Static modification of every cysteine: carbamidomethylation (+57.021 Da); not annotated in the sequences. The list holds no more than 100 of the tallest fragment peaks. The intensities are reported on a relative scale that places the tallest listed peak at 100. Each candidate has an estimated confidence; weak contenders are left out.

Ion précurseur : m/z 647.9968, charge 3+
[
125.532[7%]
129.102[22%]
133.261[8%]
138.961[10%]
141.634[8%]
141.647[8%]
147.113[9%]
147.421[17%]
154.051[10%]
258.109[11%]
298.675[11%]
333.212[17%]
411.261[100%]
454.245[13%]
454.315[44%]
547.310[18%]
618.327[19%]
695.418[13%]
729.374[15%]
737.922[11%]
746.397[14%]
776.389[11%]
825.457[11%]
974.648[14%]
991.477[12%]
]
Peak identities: y1 = 147.11; y3 = 333.21; y5 = 547.31; y7 = 746.40; b5(2+) = 298.68; b6 = 695.42; y1-H2O = 129.10; y7-NH3 = 729.37
Sequence: IKQEPVEQEDQADVSVK (confidence 90%)
PTMs: none
Formula: C82H136N22O32
Mass error: -0.3 ppm
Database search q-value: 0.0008
Source protein: H/ACA ribonucleoprotein complex subunit 2-like protein (LOC113498906, A0A7E5W3Q7)
Protein positions: 4-20
Species: Trichoplusia ni
Order not fixed by the main ion series: I1-P5, E7-D10, Q11-A12, D13-V14, S15-V16

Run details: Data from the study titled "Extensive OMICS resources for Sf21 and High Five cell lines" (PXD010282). The study covers Spodoptera frugiperda and Trichoplusia ni. Experimental condition: strain: High Five; material: cells; extract: tryptic peptides, high pH reversed-phase prefractionated; method: MaxQuant Andromeda peak list, HCD FTMS. The proteins underwent trypsin digestion. Fragments with a clear isotope pattern were recalculated as singly charged ions.